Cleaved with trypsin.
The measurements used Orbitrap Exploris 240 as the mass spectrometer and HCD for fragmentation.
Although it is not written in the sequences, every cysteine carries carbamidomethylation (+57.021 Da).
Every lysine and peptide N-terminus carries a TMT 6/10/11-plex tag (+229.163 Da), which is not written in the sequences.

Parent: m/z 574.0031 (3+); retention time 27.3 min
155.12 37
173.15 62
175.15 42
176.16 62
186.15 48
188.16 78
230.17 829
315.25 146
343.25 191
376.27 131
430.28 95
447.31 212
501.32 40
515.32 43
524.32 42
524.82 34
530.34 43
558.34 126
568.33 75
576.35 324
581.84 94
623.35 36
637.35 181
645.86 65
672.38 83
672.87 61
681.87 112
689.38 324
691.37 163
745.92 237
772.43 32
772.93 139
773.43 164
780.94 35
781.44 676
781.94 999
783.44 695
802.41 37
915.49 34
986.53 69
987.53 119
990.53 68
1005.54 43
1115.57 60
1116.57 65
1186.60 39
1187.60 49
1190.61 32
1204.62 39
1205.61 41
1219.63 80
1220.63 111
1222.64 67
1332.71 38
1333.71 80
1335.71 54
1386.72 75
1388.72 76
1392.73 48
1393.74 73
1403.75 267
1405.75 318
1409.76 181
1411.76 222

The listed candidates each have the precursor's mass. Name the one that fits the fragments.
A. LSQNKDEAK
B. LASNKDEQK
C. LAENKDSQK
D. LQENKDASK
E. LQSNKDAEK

Chosen: A (LSQNKDEAK). Matched b and y ions per candidate: 15 for A, 5 for B, 4 for C, 4 for D and 11 for E.

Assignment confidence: 0.99
Assignments: 376.27 = y1, 447.31 = y2, 576.35 = y3, 691.37 = y4, 524.82 = y5++, 581.84 = y6++, 645.86 = y7++, 689.38 = y8++, 343.25 = b1, 430.28 = b2, 558.34 = b3, 672.38 = b4, 515.32 = b5++, 637.35 = b7++, 672.87 = b8++, 315.25 = a1, 530.34 = a3, 568.33 = precursor-NH3+++, 230.17 = whole tag